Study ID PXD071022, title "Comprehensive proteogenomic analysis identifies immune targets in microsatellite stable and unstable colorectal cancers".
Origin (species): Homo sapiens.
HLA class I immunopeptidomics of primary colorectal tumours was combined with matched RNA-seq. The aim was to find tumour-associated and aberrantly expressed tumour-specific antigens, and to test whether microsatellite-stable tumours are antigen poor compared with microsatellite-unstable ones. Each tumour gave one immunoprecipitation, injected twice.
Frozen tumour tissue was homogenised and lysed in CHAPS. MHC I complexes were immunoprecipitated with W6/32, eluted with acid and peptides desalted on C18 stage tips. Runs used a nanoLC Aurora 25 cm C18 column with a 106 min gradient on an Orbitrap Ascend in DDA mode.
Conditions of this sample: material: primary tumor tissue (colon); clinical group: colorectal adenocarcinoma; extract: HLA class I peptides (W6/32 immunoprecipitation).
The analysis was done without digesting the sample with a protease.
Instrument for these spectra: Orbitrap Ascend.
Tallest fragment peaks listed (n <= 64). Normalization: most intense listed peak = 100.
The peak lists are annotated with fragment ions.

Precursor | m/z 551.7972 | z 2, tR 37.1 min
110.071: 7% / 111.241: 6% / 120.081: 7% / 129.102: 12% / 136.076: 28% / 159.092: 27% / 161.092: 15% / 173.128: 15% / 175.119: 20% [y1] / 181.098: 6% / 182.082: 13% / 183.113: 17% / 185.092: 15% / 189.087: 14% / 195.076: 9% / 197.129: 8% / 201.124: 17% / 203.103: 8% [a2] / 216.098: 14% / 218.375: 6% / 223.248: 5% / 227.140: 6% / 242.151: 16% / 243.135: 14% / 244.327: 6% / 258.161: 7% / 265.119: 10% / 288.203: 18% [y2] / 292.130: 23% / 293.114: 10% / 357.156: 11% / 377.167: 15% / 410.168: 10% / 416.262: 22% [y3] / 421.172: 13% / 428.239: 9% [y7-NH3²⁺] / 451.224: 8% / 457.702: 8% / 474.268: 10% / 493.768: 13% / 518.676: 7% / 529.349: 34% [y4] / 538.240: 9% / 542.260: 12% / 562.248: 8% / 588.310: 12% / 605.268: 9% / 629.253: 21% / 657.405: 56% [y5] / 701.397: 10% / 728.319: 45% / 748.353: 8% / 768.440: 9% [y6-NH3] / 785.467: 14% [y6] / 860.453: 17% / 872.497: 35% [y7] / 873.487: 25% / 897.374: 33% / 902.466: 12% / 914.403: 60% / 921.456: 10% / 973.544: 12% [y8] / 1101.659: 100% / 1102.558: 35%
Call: ETSQQLQLR (prob. 0.99)
Mods: none
Molecular formula: C45H79N15O17
Bond coverage: 8 of 8
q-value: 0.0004
Protein: NFATC2-interacting protein (NFATC2IP, Q8NCF5)
Position in protein: 343-351
Taxon: Homo sapiens
Residues whose order the peaks leave open: none